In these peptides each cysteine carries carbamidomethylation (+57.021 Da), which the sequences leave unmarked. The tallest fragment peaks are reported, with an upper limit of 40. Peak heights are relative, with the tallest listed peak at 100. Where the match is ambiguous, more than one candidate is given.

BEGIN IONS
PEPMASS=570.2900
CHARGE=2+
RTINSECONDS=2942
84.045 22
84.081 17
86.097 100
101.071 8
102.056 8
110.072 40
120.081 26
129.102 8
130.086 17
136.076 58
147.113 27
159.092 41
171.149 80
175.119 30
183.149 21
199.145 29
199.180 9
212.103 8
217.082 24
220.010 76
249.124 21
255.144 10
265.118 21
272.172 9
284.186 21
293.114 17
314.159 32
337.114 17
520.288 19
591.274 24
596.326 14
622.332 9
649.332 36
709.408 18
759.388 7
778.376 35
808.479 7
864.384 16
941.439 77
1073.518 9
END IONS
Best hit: VVYEEFTPR 0.99
Mods: none; Monoisotopic mass: 1138.5659 Da; Precursor error: -0.4 ppm; Explained intensity: 41%; Cleavages seen: 6 of 8; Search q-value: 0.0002; Order not shown by the fragments: F6-T7
Identified fragments: 84.045 = Imm-E-H2O, 102.056 = Imm-E, 120.081 = Imm-F, 136.076 = Imm-Y, 171.149 = a(2)+, 175.119 = y(1)+, 199.145 = b(2)+, 255.144 = y(2)-NH3+, 272.172 = y(2)+, 520.288 = y(4)+, 649.332 = y(5)+, 778.376 = y(6)+, 941.439 = y(7)+

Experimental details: The sample was obtained from Drosophila melanogaster. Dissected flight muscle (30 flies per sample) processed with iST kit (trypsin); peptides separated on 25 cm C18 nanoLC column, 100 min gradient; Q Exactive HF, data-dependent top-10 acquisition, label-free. The sample: material: flight muscle. The proteins had been digested by trypsin. Setup: Q Exactive HF, HCD.